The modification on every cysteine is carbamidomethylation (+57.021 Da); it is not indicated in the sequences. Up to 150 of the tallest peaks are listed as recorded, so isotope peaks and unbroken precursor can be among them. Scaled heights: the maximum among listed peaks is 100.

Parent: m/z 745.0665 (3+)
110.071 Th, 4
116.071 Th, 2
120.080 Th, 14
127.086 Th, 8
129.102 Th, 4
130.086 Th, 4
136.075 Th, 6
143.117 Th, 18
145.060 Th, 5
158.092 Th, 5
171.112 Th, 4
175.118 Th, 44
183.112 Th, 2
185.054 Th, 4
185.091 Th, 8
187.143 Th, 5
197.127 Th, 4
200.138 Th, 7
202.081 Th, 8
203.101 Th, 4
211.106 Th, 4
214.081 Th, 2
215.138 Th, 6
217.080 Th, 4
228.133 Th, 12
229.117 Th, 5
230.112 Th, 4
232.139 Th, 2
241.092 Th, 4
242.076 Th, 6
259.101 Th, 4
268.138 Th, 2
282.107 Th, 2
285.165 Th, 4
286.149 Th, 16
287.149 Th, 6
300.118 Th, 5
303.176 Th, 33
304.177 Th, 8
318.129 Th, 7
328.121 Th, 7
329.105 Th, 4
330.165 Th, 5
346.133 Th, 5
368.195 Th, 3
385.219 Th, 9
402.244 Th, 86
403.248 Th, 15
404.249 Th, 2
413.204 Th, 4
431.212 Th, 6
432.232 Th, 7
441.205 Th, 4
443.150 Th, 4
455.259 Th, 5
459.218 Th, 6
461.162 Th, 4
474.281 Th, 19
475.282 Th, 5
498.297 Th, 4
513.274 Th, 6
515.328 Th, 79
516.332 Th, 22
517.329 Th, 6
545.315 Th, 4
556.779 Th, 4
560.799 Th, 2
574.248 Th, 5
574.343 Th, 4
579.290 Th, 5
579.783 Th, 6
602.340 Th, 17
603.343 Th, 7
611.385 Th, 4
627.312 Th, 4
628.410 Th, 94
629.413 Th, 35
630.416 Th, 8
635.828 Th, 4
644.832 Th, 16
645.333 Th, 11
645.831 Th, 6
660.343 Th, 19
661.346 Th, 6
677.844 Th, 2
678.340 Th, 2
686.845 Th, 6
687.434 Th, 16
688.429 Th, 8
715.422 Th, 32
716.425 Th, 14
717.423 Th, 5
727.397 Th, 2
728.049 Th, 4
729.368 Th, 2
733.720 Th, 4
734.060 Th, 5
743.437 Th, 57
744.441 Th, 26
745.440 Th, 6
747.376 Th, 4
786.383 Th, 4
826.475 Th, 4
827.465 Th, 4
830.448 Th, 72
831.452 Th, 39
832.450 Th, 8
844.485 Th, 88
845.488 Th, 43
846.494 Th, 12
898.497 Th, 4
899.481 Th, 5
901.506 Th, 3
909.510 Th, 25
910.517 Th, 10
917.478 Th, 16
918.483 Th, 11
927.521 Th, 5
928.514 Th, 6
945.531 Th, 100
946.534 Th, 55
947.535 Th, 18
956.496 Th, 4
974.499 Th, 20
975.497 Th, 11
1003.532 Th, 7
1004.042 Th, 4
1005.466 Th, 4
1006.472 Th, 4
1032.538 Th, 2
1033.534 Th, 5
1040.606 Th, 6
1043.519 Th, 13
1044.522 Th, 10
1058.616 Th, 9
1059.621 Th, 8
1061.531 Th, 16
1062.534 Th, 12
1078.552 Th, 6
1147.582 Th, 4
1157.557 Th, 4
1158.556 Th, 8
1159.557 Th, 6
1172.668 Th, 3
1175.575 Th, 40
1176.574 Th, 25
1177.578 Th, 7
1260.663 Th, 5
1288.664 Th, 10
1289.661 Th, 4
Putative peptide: GIFRQIDSGSNLTTDLIVQR
How sure: 99%
PTMs: none; Monoisotopic mass: 2232.1862 Da; From protein: Ethanolamine-phosphate cytidylyltransferase (PCYT2, Q99447); Taxon: Homo sapiens; Neutral mass: 2232.178 Da
Assignments:
945.531,y8
628.410,y5
844.485,y7
402.244,y3
515.328,y4
830.448,b7
743.437,y6
946.534,y8 13C
175.118,y1
845.488,y7 13C
1175.575,b11
831.452,b7 13C
629.413,y5 13C
303.176,y2
715.422,b6
744.441,y6 13C
1176.574,b11 13C
516.332,y4 13C
974.499,b9
474.281,b4
143.117,a2
947.535,y8 13C2
602.340,b5
917.478,b8
1061.531,b10
644.832,b12 2+
286.149,y2-NH3
403.248,y3 13C
716.425,b6 13C
120.080,F immonium
1043.519,b10-H2O
228.133,int(NL)
1062.534,b10 13C
846.494,y7 13C2
975.497,b9 13C
645.333,b12 2+ 13C
918.483,b8 13C
1044.522,b10-H2O 13C
1288.664,b12
1058.616,y9
385.219,y3-NH3
304.177,int(FR)
832.450,b7 13C2
1059.621,y9 13C
202.081,int(SN)
1158.556,b11-NH3
185.091,int(TT-H2O)
630.416,y5 13C2
1177.578,b11 13C2
200.138,int(NL-CO)
318.129,int(TTD)
432.232,int(FRQ)
603.343,b5 13C
1159.557,b11-NH3 13C
579.783,b11-NH3 2+
645.831,b12 2+ 13C2
686.845,b13-NH3 2+
431.212,int(LTTD)
513.274,int(RQID)
1040.606,y9-H2O
928.514,y8-NH3
215.138,int(LT)
745.440,y6 13C2
1033.534,a10
187.143,int(LT-CO)
158.092,y1-NH3
330.165,int(TDL)
927.521,y8-H2O
579.290,b11-H2O 2+
1260.663,a12
229.117,int(ID)
717.423,b6 13C2
145.060,int(SG)
346.133,int(SGSN)
300.118,int(TTD-H2O)
475.282,b4 13C
1289.661,b12 13C
1157.557,b11-H2O
635.828,b12-H2O 2+
611.385,y5-NH3
545.315,int(IFRQ)
197.127,int(LT-H2O)
171.112,b2
285.165,y2-H2O
498.297,y4-NH3
241.092,int(GSN-H2O)
826.475,y7-H2O
956.496,b9-H2O
259.101,int(GSN)
574.343,a5
1147.582,a11
217.080,int(TD)
203.101,int(TT)
827.465,y7-NH3
1172.668,y10
404.249,y3 13C2

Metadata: Origin (species): Homo sapiens. Cleavage enzyme: trypsin. Fragmentation technique: HCD.